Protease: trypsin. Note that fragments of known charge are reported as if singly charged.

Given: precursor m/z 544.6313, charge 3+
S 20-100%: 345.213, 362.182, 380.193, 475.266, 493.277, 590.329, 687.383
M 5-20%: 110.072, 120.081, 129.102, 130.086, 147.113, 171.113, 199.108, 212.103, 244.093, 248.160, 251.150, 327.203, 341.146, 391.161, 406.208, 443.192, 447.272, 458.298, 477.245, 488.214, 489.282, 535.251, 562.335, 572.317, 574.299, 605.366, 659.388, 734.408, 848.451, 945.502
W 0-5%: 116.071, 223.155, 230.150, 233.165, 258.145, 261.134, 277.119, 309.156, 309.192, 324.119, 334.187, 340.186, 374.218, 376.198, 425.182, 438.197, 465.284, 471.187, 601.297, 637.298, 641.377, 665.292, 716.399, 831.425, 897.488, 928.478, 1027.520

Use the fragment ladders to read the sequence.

Neutral mass 1630.872 Da (precursor m/z 544.6313, 3+).

y series read C-terminus first; origin at water plus a proton (19.018):
y1 147.113: +128.095 = K
y2 248.160: +101.047 = T
y3 345.213: +97.053 = P
y4 458.298: +113.085 = L/I
y5 605.366: +147.068 = F
y6 734.408: +129.042 = E
y7 848.451: +114.043 = N
y8 945.502: +97.051 = P
MH+ minus the last y ion: 686.38 = a gap, left open

The b series goes from the N-terminus, and its starting value is a proton (1.007):
b(n) 380.193: +379.186 = a gap, left open
b(n) 493.277: +113.084 = L/I
b(n) 590.329: +97.052 = P
b(n) 687.383: +97.054 = P
b(n) 1027.520: +340.137 = a gap, left open

That gives [379.186]LPPPNEFLPTK; these steps do not settle the rest. Any L could be I.

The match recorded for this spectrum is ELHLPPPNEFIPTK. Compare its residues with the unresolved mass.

The gap of 379.186 is ELH, calculated 379.186.
Its calculated mass is 1630.872 Da, and the precursor gives 1630.872.

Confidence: 99%
Peak identities:
345.213: y3
590.329: b5
475.266: b4-H2O
362.182: b3-H2O
687.383: b6
380.193: b3
493.277: b4
147.113: y1
120.081: immonium F
248.160: y2
110.072: immonium H
458.298: y4
572.317: b5-H2O
212.103: internal PN
199.108: internal PT
391.161: internal NEF
488.214: internal PNEF
327.203: y3-H2O
341.146: internal PNE
406.208: internal PPPN
129.102: y1-H2O
251.150: internal LH
945.502: y8
605.366: y5
130.086: y1-NH3
171.113: internal PT-CO
659.388: a6
562.335: a5
734.408: y6
848.451: y7
535.251: internal PPPNE
244.093: internal NE
230.150: y2-H2O
309.156: internal PPN
928.478: y8-NH3
223.155: internal LH-CO
277.119: internal EF
601.297: internal PNEFI
116.071: y2-NH3++
465.284: a4
438.197: internal PPNE
1027.520: b9
716.399: y6-H2O
831.425: y7-NH3